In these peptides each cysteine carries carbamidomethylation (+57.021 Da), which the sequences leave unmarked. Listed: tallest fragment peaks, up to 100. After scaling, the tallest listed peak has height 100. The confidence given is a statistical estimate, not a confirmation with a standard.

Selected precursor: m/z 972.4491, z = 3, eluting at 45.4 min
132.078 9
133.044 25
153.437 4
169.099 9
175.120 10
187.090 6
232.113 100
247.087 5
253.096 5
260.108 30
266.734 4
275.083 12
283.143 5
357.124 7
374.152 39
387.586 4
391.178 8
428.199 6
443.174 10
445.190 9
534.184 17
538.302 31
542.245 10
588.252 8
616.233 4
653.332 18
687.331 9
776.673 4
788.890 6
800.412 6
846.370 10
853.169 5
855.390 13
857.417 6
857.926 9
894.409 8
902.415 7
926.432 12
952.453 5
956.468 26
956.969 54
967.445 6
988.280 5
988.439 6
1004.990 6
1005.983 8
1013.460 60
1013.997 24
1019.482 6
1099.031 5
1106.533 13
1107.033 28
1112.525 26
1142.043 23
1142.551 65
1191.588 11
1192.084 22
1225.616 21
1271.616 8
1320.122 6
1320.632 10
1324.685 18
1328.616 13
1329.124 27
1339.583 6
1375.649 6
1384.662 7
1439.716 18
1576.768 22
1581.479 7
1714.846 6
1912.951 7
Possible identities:
1. CVNCVAWNPTHHDVLVSASDDYSLR 0.99
Molecular formula: C124H187N37O41S2 | Monoisotopic mass: 2914.3127 Da | Precursor error: +4.4 ppm | Matched intensity: 74% | Backbone bonds with an ion: 18 of 24 | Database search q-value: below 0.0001 | Taxon: Trichoplusia ni | Precursor neutral mass: 2914.325 Da
Peak annotations: {"232.113": "a2", "1013.460": "y9", "956.969": "y17²⁺+i", "374.152": "b3", "538.302": "y4", "260.108": "b2", "1107.033": "y19²⁺+i", "1329.124": "y23²⁺+i", "1112.525": "y10", "956.468": "y17²⁺", "133.044": "a1", "1142.043": "y20²⁺", "1192.084": "y21²⁺+i", "1576.768": "y14", "1225.616": "y11", "1439.716": "y13", "653.332": "y5", "1324.685": "y12", "534.184": "b4", "1328.616": "y23²⁺", "855.390": "y7", "1106.533": "y19²⁺", "926.432": "y8", "275.083": "int NC", "1191.588": "y21²⁺", "1320.632": "y23-NH3²⁺+i", "175.120": "y1", "857.926": "y15²⁺+i", "687.331": "int PTHHDV", "445.190": "int NCVA", "588.252": "int PTHHD", "902.415": "b15²⁺", "357.124": "b3-NH3", "788.890": "y14²⁺", "857.417": "y15²⁺", "428.199": "y7²⁺", "1320.122": "y23-NH3²⁺", "1339.583": "b11", "247.087": "int NC-CO", "253.096": "int HD", "616.233": "b5-NH3"}

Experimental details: Material from Trichoplusia ni was analysed. Experimental condition: strain: High Five cells; material: purified recombinant human UBR4/KCMF1/CALM1 complex with copurified insect proteins; extract: HisTrap affinity and size-exclusion purification. For digestion, trypsin was used. Measured on Orbitrap Exploris 480 (HCD).